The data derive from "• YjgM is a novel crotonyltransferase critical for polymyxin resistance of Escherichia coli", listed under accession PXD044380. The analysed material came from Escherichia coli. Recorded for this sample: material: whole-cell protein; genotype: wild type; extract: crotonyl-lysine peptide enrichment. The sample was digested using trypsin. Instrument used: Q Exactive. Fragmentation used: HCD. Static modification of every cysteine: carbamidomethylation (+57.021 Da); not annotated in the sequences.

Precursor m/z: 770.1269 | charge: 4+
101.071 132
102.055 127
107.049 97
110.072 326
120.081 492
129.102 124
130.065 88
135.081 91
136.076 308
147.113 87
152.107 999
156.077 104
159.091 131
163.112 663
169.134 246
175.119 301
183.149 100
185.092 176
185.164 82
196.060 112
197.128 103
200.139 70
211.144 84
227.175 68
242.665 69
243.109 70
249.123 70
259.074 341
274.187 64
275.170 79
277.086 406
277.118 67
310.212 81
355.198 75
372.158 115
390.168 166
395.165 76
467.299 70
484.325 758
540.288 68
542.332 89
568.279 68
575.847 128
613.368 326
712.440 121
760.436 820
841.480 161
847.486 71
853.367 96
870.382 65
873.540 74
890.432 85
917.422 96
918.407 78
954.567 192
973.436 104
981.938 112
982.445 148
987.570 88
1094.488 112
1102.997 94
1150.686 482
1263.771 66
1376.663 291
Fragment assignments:
m/z 760.436: y6
m/z 484.325: y4
m/z 120.081: imm. F
m/z 613.368: y5
m/z 110.072: imm. H
m/z 175.119: y1
m/z 982.445: b16++ isotope
m/z 101.071: imm. Q
m/z 159.091: imm. W
m/z 102.055: a1
m/z 981.938: b16++
m/z 1094.488: b18-NH3++
m/z 973.436: b16-NH3++
m/z 917.422: b15++
m/z 853.367: b7
m/z 1102.997: b18++
m/z 987.570: y8
m/z 310.212: internal-PIV
m/z 395.165: b3
m/z 467.299: y4-NH3
m/z 242.665: y4++
m/z 274.187: y2
Call: EQHGSQWK[Crotonyl]FDVHTNAEQNLFEPIVR
Chance of being right: 0.90
Molecular formula: C138H201N39O42
Calculated monoisotopic mass: 3076.4791 Da
Bond coverage: 11 of 24
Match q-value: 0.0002
Measured neutral mass: 3076.478 Da